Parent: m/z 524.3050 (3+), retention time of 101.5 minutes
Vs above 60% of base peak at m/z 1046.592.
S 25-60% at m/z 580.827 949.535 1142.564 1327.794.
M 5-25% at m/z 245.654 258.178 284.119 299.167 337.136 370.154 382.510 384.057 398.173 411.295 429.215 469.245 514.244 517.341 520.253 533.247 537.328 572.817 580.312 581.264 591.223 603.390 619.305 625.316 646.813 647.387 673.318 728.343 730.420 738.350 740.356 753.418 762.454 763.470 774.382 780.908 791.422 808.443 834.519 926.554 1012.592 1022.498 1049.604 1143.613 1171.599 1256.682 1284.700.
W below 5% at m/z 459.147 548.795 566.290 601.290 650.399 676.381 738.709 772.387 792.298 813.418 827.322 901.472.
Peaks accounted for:
mz,ion
763.470,y6
834.519,y7
949.535,y8
1046.592,y9
580.827,y10^2
411.295,b4
808.443,b8
258.178,y2-NH3
647.387,y5-NH3
1143.613,y10-NH3
1256.682,y11-NH3
791.422,b8-NH3
625.316,internal PDAVEL
Potential peptides:
1. LLALNPDAVELFKK (90%)
Monoisotopic mass: 1569.9130 Da | Precursor error: -12.6 ppm | Matched intensity: 39% | Bond coverage: 5 of 13 | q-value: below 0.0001 | Organism: Homo sapiens | Measured neutral mass: 1569.893 Da

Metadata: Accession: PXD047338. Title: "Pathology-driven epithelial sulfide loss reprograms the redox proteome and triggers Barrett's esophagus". The biological material was derived from Homo sapiens. Recorded for this sample: material: esophageal biopsy. The peptides come from proteins digested with trypsin. What were the spectra measured on? timsTOF Pro 2.